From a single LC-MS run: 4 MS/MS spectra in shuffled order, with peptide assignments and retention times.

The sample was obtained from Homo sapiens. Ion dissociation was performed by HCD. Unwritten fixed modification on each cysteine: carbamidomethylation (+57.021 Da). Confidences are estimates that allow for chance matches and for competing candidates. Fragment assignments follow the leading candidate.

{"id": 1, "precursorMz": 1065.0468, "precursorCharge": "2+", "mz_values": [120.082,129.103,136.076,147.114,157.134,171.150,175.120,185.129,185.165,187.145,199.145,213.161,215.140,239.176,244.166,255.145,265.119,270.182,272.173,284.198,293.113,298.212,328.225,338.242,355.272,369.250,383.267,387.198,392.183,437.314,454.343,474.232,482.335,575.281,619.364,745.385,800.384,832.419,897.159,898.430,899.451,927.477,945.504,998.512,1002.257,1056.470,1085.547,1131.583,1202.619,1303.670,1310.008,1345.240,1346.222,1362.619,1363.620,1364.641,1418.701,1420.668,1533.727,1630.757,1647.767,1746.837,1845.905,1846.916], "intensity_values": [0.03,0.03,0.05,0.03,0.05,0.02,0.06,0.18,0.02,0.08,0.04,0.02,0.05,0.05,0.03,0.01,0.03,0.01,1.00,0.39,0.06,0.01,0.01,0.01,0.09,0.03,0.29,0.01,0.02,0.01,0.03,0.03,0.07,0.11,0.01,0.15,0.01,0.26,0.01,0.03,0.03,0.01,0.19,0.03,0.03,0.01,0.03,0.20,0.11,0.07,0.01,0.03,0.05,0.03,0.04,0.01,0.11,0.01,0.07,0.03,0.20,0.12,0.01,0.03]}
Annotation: 175.120 y1, 272.173 y2, 387.198 y3, 474.232 y4, 575.281 y5, 745.385 y7, 832.419 y8, 945.504 y9, 1131.583 y10, 1202.619 y11, 1303.670 y12, 1418.701 y13, 1533.727 y14, 1647.767 y15, 1746.837 y16, 1845.905 y17, 185.129 b2, 284.198 b3, 383.267 b4, 482.335 b5, 927.477 b9, 998.512 b10, 255.145 y2-NH3, 157.134 a2, 355.272 a4, 454.343 a5, 171.150 VV-CO internal, 185.165 LV-CO internal, 187.145 LT-CO internal, 199.145 VV internal, 213.161 LV internal, 215.140 LT internal, 298.212 VVV internal, 1846.916 y17 iso1
Peptide: ALVVVNDDTAWLSGLTSDPR 0.99
Elution time: 46.7 minutes

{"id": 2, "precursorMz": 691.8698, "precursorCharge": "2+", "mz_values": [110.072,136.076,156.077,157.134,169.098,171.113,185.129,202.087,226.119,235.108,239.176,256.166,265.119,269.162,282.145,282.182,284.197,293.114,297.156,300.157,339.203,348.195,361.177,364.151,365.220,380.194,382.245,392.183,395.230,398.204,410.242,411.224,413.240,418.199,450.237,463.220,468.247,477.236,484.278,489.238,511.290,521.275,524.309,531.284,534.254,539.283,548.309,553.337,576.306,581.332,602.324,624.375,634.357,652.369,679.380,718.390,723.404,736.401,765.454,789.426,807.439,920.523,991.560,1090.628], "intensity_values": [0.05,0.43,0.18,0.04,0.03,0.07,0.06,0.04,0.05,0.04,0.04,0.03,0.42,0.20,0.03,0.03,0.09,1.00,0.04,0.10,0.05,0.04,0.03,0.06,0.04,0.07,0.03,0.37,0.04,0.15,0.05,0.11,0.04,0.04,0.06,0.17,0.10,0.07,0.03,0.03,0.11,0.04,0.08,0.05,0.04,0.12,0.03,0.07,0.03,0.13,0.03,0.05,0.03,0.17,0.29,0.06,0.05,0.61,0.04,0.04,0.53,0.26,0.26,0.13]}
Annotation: 156.077 y1, 269.162 y2, 398.204 y3, 511.290 y4, 679.380 y6, 736.401 y7, 807.439 y8, 920.523 y9, 991.560 y10, 1090.628 y11, 293.114 b2, 392.183 b3, 463.220 b4, 576.306 b5, 380.194 y3-H2O, 718.390 y7-H2O, 789.426 y8-H2O, 265.119 a2, 548.309 a5, 157.134 AL-CO internal, 169.098 PA internal, 171.113 VA internal, 185.129 AL internal, 226.119 AGP internal, 256.166 ALA internal, 282.145 EVA-H2O internal, 282.182 PAL internal, 284.197 VAL internal, 297.156 AGPA internal, 300.157 EVA internal, 339.203 LAGP internal, 411.224 PALE internal, 413.240 EVAL internal, 524.309 PALEL internal, 110.072 imm H, 136.076 imm Y
Peptide: YEVALAGPALELH 0.99
Elution time: 37.9 minutes

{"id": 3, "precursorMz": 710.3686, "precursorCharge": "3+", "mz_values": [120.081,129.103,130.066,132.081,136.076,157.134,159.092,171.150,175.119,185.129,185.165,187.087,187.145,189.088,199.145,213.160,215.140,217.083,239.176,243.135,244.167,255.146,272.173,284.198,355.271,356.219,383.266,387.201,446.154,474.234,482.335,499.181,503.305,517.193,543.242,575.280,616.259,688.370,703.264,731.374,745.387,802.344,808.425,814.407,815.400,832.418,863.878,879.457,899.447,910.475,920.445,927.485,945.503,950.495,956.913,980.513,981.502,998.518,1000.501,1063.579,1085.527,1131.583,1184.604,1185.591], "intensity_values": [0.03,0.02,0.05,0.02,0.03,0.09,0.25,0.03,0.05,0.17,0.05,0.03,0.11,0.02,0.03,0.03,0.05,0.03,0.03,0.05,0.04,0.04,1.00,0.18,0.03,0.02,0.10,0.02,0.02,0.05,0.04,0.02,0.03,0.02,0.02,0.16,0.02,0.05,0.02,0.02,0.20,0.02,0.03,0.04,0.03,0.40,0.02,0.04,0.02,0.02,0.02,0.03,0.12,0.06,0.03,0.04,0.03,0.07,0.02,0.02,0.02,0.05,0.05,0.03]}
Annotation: 175.119 y1, 272.173 y2, 387.201 y3, 474.234 y4, 575.280 y5, 688.370 y6, 745.387 y7, 832.418 y8, 945.503 y9, 1131.583 y10, 185.129 b2, 284.198 b3, 383.266 b4, 482.335 b5, 927.485 b9, 998.518 b10, 1184.604 b11, 255.146 y2-NH3, 814.407 y8-H2O, 815.400 y8-NH3, 1185.591 y11-NH3, 808.425 b8-H2O, 980.513 b10-H2O, 157.134 a2, 355.271 a4, 171.150 VV-CO internal, 185.165 LV-CO internal, 187.145 LT-CO internal, 189.088 TS internal, 199.145 VV internal, 213.160 LV internal, 215.140 LT internal, 217.083 DT internal, 446.154 NDDT internal, 159.092 imm W
Peptide: ALVVVNDDTAWLSGLTSDPR 0.99
Elution time: 46.2 minutes

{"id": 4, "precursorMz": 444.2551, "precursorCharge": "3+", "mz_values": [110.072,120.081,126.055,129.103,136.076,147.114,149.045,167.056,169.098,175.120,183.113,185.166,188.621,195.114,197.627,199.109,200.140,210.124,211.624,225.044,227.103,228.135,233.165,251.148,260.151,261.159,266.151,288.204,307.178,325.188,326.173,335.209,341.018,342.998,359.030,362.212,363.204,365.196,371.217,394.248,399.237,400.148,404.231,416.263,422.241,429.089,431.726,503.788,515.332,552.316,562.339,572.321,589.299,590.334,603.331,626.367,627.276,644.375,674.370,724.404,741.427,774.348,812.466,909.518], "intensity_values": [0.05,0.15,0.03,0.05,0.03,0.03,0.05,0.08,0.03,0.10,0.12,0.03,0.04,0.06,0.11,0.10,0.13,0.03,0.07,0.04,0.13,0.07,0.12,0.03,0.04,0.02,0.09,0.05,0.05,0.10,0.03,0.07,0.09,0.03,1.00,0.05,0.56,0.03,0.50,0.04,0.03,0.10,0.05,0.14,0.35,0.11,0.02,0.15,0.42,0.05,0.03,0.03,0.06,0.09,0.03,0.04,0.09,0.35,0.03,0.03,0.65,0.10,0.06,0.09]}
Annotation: 175.120 y1, 288.204 y2, 416.263 y3, 515.332 y4, 644.375 y5, 741.427 y6, 371.217 y6(2+), 812.466 y7, 909.518 y8, 503.788 y9(2+), 552.316 y10(2+), 228.135 b2, 325.188 b3, 422.241 b4, 590.334 b6, 399.237 y3-NH3, 626.367 y5-H2O, 724.404 y6-NH3, 362.212 y6-H2O(2+), 210.124 b2-H2O, 307.178 b3-H2O, 404.231 b4-H2O, 572.321 b6-H2O, 200.140 a2, 394.248 a4, 562.339 a6, 169.098 PA internal, 195.114 PP internal, 199.109 PE-CO internal, 227.103 PE internal, 266.151 PPA internal, 326.173 PEV internal, 363.204 PPPA internal, 589.299 PPPAPE internal
Peptide: QVPPPAPEVQIR 0.99
Elution time: 28.6 minutes